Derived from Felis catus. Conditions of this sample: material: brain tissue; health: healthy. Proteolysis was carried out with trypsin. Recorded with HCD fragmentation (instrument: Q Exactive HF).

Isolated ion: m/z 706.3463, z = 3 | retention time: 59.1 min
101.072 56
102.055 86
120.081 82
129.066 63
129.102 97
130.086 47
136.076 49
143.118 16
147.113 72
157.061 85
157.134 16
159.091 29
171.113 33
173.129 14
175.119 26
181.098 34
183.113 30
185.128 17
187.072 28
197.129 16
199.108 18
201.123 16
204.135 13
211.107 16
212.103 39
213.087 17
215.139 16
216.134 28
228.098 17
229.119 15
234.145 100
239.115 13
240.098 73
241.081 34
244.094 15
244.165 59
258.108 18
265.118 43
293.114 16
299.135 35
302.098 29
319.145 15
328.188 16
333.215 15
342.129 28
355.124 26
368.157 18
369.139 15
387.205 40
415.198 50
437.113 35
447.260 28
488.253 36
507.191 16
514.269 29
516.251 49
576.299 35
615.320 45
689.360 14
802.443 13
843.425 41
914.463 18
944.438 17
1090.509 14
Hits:
1. TPM[+15.9949]GIVLDALEQQEENVSK (secure, 99%)
Modifications: oxidation on M3
Bonds covered: 11 of 18
Protein: PRA1 family protein (ARL6IP5, A0ABI7W5B2)
Residues: 160-178
Species: Felis catus
Residues the ladder does not order: T1-P2, M3-I5, L7-D8, E11-E14
Peak annotations:
101.072 56 imm(Q)
102.055 86 imm(E)
120.081 82 unknown
129.066 63 unknown
129.102 97 y1-H2O
130.086 47 y1-NH3
136.076 49 unknown
143.118 16 unknown
147.113 72 y1
157.061 85 unknown
157.134 16 unknown
159.091 29 unknown
171.113 33 a2
173.129 14 unknown
175.119 26 unknown
181.098 34 b2-H2O
183.113 30 unknown
185.128 17 unknown
187.072 28 unknown
197.129 16 unknown
199.108 18 b2
201.123 16 unknown
204.135 13 unknown
211.107 16 unknown
212.103 39 unknown
213.087 17 unknown
215.139 16 unknown
216.134 28 y2-H2O
228.098 17 unknown
229.119 15 unknown
234.145 100 y2
239.115 13 unknown
240.098 73 unknown
241.081 34 unknown
244.094 15 unknown
244.165 59 unknown
258.108 18 unknown
265.118 43 unknown
293.114 16 unknown
299.135 35 unknown
302.098 29 unknown
319.145 15 unknown
328.188 16 internal VLD
333.215 15 y3
342.129 28 unknown
355.124 26 unknown
368.157 18 unknown
369.139 15 unknown
387.205 40 unknown
415.198 50 internal PM[+15.9949]GI
437.113 35 unknown
447.260 28 y4
488.253 36 a5
507.191 16 unknown
514.269 29 internal PM[+15.9949]GIV
516.251 49 b5
576.299 35 y5
615.320 45 b6
689.360 14 unknown
802.443 13 unknown
843.425 41 b8
914.463 18 b9
944.438 17 y8-NH3
1090.509 14 y9